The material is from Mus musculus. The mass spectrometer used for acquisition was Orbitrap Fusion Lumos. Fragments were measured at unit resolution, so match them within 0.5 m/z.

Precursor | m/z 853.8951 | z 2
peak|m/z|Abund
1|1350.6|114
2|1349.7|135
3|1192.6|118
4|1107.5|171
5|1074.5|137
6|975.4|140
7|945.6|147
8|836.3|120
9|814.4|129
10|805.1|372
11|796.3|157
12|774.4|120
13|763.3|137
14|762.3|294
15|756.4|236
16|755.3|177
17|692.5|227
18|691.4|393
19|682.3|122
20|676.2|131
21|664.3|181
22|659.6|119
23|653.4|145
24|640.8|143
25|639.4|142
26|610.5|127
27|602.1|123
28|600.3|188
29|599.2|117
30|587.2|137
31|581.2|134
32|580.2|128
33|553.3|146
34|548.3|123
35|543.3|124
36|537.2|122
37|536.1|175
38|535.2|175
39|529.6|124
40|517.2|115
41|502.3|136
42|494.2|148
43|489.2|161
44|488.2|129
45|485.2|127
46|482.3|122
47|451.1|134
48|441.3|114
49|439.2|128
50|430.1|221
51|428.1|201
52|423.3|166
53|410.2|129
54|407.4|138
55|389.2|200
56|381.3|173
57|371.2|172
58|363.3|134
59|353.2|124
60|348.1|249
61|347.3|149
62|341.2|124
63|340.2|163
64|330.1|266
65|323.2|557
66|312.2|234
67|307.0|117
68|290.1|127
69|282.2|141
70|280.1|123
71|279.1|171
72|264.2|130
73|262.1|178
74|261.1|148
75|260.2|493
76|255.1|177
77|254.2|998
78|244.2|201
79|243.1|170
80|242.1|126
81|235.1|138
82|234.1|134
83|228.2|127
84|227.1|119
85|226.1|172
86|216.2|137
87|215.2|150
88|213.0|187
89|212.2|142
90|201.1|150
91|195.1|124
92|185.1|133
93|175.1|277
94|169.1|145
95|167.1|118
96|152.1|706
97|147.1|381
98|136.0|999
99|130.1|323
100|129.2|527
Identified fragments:
129.2	a1
147.1	y1
226.1	a2
242.1	y2-H2O
243.1	y2-NH3
254.2	b2
260.2	y2
323.2	b3-H3PO4
371.2	y3-H2O
389.2	y3
502.3	y4
535.2	b5-H3PO4
664.3	b6-H3PO4
762.3	b6
763.3	b6 isotope
805.1	precursor-H3PO4^2
945.6	y8
1074.5	y9
1107.5	b10-H3PO4
1349.7	b12-H3PO4
1350.6	b12-H3PO4 isotope
Leading candidate: RPS(ph)PDEPMTNLELK
Match probability: 85%
Not ruled out: RPSPDEPMT(ph)NLELK - 10%
Mass error: +0.6 ppm
Bond coverage: 7 of 13
Taxon: Mus musculus
Precursor neutral mass: 1705.776 Da
Order taken from the database: R1-P2, S3-D5, P7-N10